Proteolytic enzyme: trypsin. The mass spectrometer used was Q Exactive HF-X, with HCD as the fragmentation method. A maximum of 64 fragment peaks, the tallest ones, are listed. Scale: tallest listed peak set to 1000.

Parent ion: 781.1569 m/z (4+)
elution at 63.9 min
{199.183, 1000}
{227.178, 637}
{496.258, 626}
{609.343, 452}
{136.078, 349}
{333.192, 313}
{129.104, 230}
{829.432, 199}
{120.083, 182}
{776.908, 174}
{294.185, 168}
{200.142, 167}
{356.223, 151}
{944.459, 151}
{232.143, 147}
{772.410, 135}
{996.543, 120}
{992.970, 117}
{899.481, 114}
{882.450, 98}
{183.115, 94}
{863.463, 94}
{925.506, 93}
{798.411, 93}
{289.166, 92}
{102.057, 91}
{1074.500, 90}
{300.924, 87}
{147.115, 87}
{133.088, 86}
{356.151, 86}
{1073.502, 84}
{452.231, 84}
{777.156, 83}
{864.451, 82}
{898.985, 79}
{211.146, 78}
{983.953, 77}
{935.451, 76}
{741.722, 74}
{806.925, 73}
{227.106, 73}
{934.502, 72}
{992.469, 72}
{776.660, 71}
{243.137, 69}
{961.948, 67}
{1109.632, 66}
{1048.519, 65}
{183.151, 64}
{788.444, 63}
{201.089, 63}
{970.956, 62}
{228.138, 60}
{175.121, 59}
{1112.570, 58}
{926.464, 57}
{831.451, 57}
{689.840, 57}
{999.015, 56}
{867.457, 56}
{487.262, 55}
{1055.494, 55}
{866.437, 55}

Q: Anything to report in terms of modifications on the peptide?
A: The answer is yes: oxidation on M16.

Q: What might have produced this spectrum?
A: QVDLKPMSPEEAALQM[Oxidation]DLLAHSFFIFK
Match confidence: confident
Alternative assignments: nothing close

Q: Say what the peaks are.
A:
- 102.057: E immonium
- 120.083: F immonium
- 129.104: y1-18
- 147.115: y1
- 200.142: a2
- 228.138: b2
- 294.185: y2
- 356.151: internal PEE
- 689.840: b13-18(2+)
- 741.722: y19(3+)
- 776.660: parent-18(4+)
- 776.908: parent-17(4+)
- 777.156: parent-17(4+) M+1
- 788.444: y6
- 798.411: y13-17(2+)
- 806.925: y13(2+)
- 863.463: y14(2+)
- 882.450: b8-17
- 898.985: y15(2+)
- 899.481: b8
- 925.506: y7
- 934.502: y16(2+)
- 996.543: y8
- 999.015: y17(2+)
- 1109.632: y9

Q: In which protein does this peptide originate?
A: Ribosome hibernation promoting factor (raiA, A0AB35G175, Leuconostoc gelidum), residues 130 to 156.

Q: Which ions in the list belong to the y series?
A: y1, y2, y6, y7, y8, y9, y13, y14, y15, y16, y17 and y19.